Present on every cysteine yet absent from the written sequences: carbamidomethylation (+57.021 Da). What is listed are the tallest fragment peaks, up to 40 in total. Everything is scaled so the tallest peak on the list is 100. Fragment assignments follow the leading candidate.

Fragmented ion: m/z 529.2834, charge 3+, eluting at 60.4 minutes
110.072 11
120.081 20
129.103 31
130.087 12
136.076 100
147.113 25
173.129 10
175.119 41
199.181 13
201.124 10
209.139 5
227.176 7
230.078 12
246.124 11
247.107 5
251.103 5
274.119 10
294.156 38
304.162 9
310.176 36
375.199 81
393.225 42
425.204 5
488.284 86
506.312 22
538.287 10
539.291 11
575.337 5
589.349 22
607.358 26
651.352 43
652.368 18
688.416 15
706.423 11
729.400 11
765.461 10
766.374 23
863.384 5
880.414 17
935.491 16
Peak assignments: 136.076 is imm. Y, 488.284 is y4, 375.199 is y3, 651.352 is y5, 393.225 is b4, 175.119 is y1, 294.156 is b3, 129.103 is a2, 607.358 is b6, 766.374 is y6, 506.312 is b5, 589.349 is b6-H2O, 880.414 is y7, 935.491 is b9, 688.416 is b7-H2O, 230.078 is internal-ND, 110.072 is imm. H, 706.423 is b7, 201.124 is internal-TV, 173.129 is internal-TV-CO, 304.162 is y2, 863.384 is y7-NH3
Putative peptide: GVHVITVNDYLAER (99%)
Modifications: none; Formula: C70H112N20O22; Explained intensity: 75%; Bond coverage: 11 of 13; Protein match: Protein translocase subunit SecA 2 (secA2, Q183M9); Organism: Clostridioides difficile

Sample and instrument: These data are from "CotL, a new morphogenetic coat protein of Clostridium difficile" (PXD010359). Biological source: Clostridioides difficile 630. Spore protein pellets in 8 M urea/100 mM NH4HCO3, sonicated, reduced (TCEP), alkylated (iodoacetamide), digested with Lys-C then trypsin, C18 desalted; nLC-1000 coupled to Q Exactive HF, DDA. Sample details: strain: 630; material: spores; extract: total spore proteins, urea 8 M. Cleavage enzyme: trypsin. Recorded with HCD fragmentation (instrument: Q Exactive HF).